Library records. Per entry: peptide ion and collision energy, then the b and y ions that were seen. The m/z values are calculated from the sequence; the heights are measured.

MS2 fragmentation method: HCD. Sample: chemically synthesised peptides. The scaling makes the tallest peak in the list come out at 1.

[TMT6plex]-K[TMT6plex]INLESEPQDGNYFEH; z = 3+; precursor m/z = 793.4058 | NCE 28
156.077;0.890(y1) 285.119;0.250(y2) 350.760;0.050(b2^2)
407.781;0.070(b3^2) 432.188;0.200(y3) 464.323;0.080(b4^2)
528.845;0.300(b5^2) 553.731;0.160(y9^2) 572.361;0.130(b6^2)
595.251;0.100(y4) 636.882;1.000(b7^2) 685.408;0.080(b8^2)
749.438;0.220(b9^2) 766.315;0.220(y6) 806.951;0.740(b10^2)
835.462;0.120(b11^2) 881.342;0.060(y7) 892.483;0.620(b12^2)
974.015;0.470(b13^2) 1047.549;0.320(b14^2) 1056.682;0.060(b5)
1106.454;0.230(y9) 1112.070;0.660(b15^2) 1272.756;0.230(b7)
1322.528;0.060(y11)

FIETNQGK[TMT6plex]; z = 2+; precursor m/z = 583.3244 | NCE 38
261.160;0.410(b2) 376.276;0.410(y1) 390.202;0.090(b3)
433.297;1.000(y2) 561.356;0.350(y3) 675.399;0.320(y4)
776.446;0.430(y5) 905.489;0.290(y6)

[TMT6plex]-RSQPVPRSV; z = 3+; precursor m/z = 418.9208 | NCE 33
118.086;0.070(y1) 193.639;0.080(b1^2) 205.118;0.110(y2)
229.640;0.050(y4^2) 237.155;0.060(b2^2) 279.174;0.010(y5^2)
301.185;0.170(b3^2) 327.700;0.030(y6^2) 349.711;0.110(b4^2)
399.245;0.600(b5^2) 447.772;0.060(b6^2) 458.272;1.000(y4)
473.303;0.230(b2) 525.822;0.020(b7^2) 557.341;0.080(y5)
601.362;0.020(b3) 654.393;0.360(y6) 782.452;0.030(y7)
797.483;0.050(b5) 869.484;0.040(y8)

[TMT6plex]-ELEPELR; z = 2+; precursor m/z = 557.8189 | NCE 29
175.119;0.210(y1) 288.203;1.000(y2) 359.213;0.100(b1)
472.297;0.070(b2) 514.298;0.430(y4) 601.339;0.620(b3)
643.341;0.030(y5) 698.392;0.030(b4) 756.425;0.090(y6)
827.435;0.910(b5) 940.519;0.130(b6)

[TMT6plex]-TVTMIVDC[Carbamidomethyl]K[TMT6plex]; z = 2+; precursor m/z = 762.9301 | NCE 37
331.218;0.680(b1) 376.276;0.240(y1) 430.286;0.440(b2)
531.334;0.540(b3) 536.306;1.000(y2) 651.333;0.380(y3)
662.374;0.640(b4) 750.402;0.390(y4) 775.459;0.520(b5)
863.486;0.210(y5) 874.527;0.220(b6) 989.554;0.370(b7)
994.526;0.170(y6) 1095.574;0.260(y7) 1194.642;0.140(y8)

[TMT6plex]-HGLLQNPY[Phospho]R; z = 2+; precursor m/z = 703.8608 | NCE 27
175.119;0.590(y1) 367.229;1.000(b1) 418.149;0.030(y2)
424.251;0.250(b2) 446.764;0.040(b6^2) 515.201;0.510(y3)
537.335;0.430(b3) 616.805;0.040(b8^2) 629.244;0.300(y4)
650.419;0.310(b4) 757.303;0.100(y5) 778.477;0.300(b5)
870.387;0.200(y6) 892.520;0.390(b6) 983.471;0.100(y7)
1040.492;0.470(y8) 1232.603;0.140(b8)

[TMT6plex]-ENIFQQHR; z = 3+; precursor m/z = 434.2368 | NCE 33
156.593;0.020(y2^2) 175.119;0.280(y1) 312.178;0.140(y2)
358.185;0.040(y5^2) 359.213;0.110(b1) 440.236;0.310(y3)
473.256;1.000(b2) 568.295;0.520(y4) 586.340;0.580(b3)
715.363;0.220(y5) 733.408;0.120(b4) 861.467;0.030(b5)

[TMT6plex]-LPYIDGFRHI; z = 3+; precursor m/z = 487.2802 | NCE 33
132.102;0.040(y1) 269.161;0.050(y2) 286.669;0.020(y4^2)
315.180;0.200(y5^2) 343.254;0.860(b1) 372.693;0.090(y6^2)
425.262;0.040(y3) 429.235;0.030(y7^2) 440.307;0.100(b2)
559.293;0.010(y9^2) 572.330;0.050(y4) 596.340;0.110(b8^2)
603.370;1.000(b3) 629.352;0.380(y5) 664.869;0.060(b9^2)
716.454;0.040(b4) 744.379;0.530(y6) 831.481;0.040(b5)
857.463;0.070(y7)

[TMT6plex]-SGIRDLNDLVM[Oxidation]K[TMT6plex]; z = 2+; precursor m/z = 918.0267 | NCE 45
317.202;0.230(b1) 374.224;0.320(b2) 376.276;0.350(y1)
487.308;0.250(b3) 493.285;0.030(b7^2) 523.311;0.010(y2)
550.799;0.290(b8^2) 607.341;0.040(b9^2) 643.409;0.190(b4)
758.436;0.250(b5) 871.520;0.060(b6) 985.563;0.140(b7)
1100.590;1.000(b8) 1213.674;0.060(b9) 1312.742;0.030(b10)

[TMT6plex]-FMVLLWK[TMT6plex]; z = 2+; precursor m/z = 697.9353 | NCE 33
376.276;1.000(y1) 377.239;0.610(b1) 508.279;0.610(b2)
562.355;1.000(y2) 607.348;0.880(b3) 675.439;0.550(y3)
720.432;0.960(b4) 788.523;0.710(y4) 833.516;0.940(b5)
887.592;0.270(y5) 1018.632;0.450(y6)

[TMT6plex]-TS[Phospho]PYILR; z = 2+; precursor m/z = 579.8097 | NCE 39
175.119;1.000(y1) 288.203;0.230(y2) 331.218;0.180(b1)
498.216;0.090(b2) 564.350;0.040(y4) 661.403;0.900(y5)
758.332;0.120(b4)

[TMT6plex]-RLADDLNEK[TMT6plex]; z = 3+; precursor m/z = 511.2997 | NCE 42
193.639;0.080(b1^2) 250.181;0.020(b2^2) 285.700;0.030(b3^2)
343.213;0.500(b4^2) 376.276;0.400(y1) 386.271;0.050(b1)
400.727;1.000(b5^2) 457.269;0.040(b6^2) 505.318;0.240(y2)
514.290;0.080(b7^2) 570.393;0.020(b3) 578.812;0.030(b8^2)
619.361;0.230(y3) 685.419;0.080(b4) 732.445;0.130(y4)
800.446;0.150(b5) 847.472;0.050(y5) 913.530;0.020(b6)
1027.573;0.030(b7) 1146.620;0.010(y8)